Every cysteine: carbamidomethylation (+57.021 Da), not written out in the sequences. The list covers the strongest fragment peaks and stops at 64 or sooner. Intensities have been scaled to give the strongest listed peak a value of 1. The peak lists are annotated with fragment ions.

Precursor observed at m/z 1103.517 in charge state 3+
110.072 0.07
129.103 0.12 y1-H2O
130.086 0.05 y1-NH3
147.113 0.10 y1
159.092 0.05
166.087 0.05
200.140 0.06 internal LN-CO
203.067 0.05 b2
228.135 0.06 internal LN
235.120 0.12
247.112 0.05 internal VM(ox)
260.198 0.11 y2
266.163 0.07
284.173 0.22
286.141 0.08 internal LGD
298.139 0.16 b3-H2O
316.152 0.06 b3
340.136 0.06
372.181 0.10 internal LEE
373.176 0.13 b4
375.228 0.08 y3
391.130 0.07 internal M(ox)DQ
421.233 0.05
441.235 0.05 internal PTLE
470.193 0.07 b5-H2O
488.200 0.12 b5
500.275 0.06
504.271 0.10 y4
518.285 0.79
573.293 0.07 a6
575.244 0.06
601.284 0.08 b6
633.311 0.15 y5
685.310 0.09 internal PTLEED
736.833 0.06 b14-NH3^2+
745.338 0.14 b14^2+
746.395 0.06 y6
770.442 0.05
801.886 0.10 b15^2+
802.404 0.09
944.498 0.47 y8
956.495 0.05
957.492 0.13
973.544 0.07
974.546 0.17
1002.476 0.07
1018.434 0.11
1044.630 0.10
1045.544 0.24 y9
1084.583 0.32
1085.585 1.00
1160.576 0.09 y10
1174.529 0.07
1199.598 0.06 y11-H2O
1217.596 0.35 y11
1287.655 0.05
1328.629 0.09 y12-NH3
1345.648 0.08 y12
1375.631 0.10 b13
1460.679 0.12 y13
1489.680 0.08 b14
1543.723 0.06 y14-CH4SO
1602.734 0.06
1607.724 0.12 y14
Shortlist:
1. DSLGDIDSEKDSLNIVM(ox)DQGDTPTLEEDLK: 0.99
Formula: C136H222N34O59S | Calculated mass: 3307.5137 Da | Matched intensity: 52% | Cleavages seen: 21 of 29 | From protein: Triacylglycerol hydrolase DDHD2 (DDHD2, O94830) | Species: Homo sapiens | Stretches of unproven order: D1-S2, D7-L13, P23-T24

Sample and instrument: Sample: Homo sapiens. The sample: strain: 293T; material: cell lysate; genotype: FLAG-DDHD2 overexpression; treatment: oleic acid; extract: anti-FLAG immunoprecipitation. enzyme=trypsin. Instrument = Orbitrap Fusion Lumos; fragmentation = HCD.